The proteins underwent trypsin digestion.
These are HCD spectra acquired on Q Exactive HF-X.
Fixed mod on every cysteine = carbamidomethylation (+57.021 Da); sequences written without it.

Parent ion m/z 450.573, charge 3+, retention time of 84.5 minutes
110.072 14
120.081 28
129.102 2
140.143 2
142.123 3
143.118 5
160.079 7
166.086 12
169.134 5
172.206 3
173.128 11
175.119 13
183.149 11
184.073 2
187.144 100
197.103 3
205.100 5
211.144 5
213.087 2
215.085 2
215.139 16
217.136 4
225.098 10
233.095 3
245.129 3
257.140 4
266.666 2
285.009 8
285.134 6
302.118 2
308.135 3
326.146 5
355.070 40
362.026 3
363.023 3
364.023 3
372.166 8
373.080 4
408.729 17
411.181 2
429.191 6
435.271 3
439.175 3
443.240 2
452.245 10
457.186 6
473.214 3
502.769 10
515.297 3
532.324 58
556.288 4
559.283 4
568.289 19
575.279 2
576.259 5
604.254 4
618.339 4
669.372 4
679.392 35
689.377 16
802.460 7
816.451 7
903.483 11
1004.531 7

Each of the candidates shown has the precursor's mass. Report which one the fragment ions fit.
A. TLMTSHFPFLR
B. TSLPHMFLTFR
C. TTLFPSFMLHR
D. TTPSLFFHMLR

(A)

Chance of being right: 99%
What each peak is: a2+ (187.144), y4+ (532.324), y5+ (679.392), imm F (120.081), y9++ (568.289), y6++ (408.729), b2+ (215.139), imm H (110.072), y1+ (175.119), y7+ (903.483), y7++ (452.245), int SH (225.098), y8++ (502.769), int SHF (372.166), y6+ (816.451), y8+ (1004.531), int MTSH (457.186), int HF (285.134), int TSH (326.146), int MT-CO (205.100), int LM-CO (217.136), int HF-CO (257.140), y9-H2O++ (559.283), y4-NH3+ (515.297), int SH-CO (197.103), y3+ (435.271), int MT (233.095), int LM (245.129), int TSH-H2O (308.135), int TSHF (473.214), int MT-H2O (215.085), y4++ (266.666), y7-H2O++ (443.240)